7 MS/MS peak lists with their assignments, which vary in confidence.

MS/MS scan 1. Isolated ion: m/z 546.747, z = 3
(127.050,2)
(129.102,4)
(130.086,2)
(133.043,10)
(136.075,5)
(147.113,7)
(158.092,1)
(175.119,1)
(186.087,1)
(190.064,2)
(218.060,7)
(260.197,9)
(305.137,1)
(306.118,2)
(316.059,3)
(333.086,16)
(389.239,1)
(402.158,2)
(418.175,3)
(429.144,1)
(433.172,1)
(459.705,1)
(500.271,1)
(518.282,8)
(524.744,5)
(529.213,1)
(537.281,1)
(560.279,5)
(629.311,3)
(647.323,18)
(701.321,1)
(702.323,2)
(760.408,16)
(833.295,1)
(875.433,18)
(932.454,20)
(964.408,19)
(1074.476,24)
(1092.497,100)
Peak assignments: nothing assigned
Sequences that fit: no confident match
Observed mass: 1637.219 Da

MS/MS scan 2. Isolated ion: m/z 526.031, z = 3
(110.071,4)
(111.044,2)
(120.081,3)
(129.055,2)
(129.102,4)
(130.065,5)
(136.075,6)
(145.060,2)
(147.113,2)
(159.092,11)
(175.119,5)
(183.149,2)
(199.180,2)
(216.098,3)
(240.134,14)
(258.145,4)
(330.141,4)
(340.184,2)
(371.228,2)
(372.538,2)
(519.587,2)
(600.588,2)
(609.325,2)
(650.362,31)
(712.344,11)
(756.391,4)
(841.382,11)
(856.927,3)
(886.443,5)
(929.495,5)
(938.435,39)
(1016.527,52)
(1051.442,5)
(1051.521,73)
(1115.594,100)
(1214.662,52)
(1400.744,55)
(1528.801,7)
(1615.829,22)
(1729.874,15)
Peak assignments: nothing assigned
Sequences that fit: none found
Observed mass: 1575.071 Da

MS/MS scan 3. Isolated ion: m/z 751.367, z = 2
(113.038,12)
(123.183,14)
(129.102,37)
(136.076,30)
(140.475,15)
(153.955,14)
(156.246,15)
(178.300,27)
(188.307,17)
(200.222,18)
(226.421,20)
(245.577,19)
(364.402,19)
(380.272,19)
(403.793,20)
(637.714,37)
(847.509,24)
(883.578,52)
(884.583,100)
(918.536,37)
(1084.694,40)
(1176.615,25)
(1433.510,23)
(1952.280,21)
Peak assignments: nothing assigned
Sequences that fit: no confident match
Observed mass: 1500.719 Da

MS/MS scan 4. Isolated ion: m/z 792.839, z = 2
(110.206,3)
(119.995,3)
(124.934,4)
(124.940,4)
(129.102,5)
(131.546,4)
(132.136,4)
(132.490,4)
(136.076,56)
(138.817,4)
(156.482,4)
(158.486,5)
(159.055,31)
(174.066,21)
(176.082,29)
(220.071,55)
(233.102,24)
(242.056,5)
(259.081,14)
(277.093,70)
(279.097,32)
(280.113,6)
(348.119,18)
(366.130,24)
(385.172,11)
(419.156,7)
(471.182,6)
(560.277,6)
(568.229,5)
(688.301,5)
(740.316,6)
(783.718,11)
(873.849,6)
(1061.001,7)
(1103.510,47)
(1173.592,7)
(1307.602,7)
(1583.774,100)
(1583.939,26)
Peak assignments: nothing assigned
Sequences that fit: unassigned
Observed mass: 1583.663 Da

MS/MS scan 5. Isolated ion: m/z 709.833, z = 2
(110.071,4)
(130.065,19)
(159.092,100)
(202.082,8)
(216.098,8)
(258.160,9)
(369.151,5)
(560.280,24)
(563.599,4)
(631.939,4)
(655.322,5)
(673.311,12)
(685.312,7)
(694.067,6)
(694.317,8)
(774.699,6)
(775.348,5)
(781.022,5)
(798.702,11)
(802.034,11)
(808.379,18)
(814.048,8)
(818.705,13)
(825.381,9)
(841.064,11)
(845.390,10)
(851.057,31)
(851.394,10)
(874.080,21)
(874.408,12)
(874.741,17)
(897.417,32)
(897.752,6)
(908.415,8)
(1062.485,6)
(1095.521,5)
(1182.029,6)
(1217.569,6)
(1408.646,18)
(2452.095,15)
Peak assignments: nothing assigned
Sequences that fit: no peptide assigned
Observed mass: 1417.651 Da

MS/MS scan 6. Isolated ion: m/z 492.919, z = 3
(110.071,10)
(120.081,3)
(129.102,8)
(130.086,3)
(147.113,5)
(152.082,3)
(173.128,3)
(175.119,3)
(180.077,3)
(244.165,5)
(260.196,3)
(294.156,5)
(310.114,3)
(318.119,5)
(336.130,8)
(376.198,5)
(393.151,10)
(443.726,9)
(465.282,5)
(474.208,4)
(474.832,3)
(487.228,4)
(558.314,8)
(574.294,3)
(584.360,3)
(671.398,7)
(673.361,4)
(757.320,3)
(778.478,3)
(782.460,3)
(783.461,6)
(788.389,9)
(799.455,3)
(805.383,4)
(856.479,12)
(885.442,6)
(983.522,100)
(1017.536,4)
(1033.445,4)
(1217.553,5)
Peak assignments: nothing assigned
Sequences that fit: not identified
Observed mass: 1475.735 Da

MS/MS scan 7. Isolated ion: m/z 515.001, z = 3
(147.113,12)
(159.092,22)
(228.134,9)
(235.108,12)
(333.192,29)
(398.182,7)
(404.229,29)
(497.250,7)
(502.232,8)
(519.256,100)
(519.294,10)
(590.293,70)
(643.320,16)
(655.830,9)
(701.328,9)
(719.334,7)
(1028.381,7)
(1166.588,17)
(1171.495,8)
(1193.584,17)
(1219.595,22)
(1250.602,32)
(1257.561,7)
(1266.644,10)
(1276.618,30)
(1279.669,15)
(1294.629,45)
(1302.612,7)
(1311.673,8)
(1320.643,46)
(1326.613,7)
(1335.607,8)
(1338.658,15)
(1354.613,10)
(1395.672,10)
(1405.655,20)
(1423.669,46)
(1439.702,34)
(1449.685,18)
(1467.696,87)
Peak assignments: nothing assigned
Sequences that fit: no peptide assigned
Observed mass: 1541.981 Da

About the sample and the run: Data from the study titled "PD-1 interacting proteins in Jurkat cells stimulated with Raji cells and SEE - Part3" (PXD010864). Origin (species): Homo sapiens. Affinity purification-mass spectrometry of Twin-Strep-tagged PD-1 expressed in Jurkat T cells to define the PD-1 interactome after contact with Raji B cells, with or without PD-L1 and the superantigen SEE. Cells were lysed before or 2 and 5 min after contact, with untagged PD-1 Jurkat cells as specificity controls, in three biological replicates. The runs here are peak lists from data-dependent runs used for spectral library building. Proteolytic enzyme: trypsin. Note that the instrument was Orbitrap Fusion Lumos. Fragment m/z values are singly charged equivalents where a charge could be assigned, and as recorded otherwise.